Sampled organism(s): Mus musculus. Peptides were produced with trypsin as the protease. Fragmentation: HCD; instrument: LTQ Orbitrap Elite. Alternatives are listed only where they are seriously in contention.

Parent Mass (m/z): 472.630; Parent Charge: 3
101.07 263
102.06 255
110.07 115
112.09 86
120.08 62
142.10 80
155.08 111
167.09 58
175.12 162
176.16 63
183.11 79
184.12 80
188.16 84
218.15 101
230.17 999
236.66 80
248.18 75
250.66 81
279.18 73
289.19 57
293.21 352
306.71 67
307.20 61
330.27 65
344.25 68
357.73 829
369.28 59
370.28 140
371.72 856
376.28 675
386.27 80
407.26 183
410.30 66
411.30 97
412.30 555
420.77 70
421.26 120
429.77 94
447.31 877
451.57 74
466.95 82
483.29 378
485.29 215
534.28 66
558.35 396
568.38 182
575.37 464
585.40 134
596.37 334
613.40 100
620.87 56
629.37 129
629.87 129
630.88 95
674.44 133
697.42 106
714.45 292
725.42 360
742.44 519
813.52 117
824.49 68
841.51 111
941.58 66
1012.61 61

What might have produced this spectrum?
[TMT6plex]-RGGLEVQAK[TMT6plex]
ID confidence: 0.99

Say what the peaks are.
m/z 230.17: cleaved tag
m/z 447.31: y2
m/z 371.72: b5^2
m/z 376.28: y1
m/z 742.44: b5
m/z 575.37: y3
m/z 558.35: y3-NH3
m/z 483.29: b3-NH3
m/z 725.42: b5-NH3
m/z 596.37: b4-NH3
m/z 714.45: a5
m/z 101.07: immonium Q
m/z 102.06: immonium E
m/z 485.29: b7^2
m/z 585.40: a4
m/z 674.44: y4
m/z 421.26: b6^2
m/z 813.52: a6
m/z 841.51: b6
m/z 613.40: b4
m/z 112.09: immonium R-NH3
m/z 466.95: parent-NH3^3
m/z 250.66: b3^2
m/z 386.27: b1
m/z 824.49: b6-NH3
m/z 1012.61: y8-H2O
m/z 307.20: b4^2

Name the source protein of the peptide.
Ribosome biogenesis protein BRX1 homolog (Brix1, Q9DCA5), residues 9 to 17.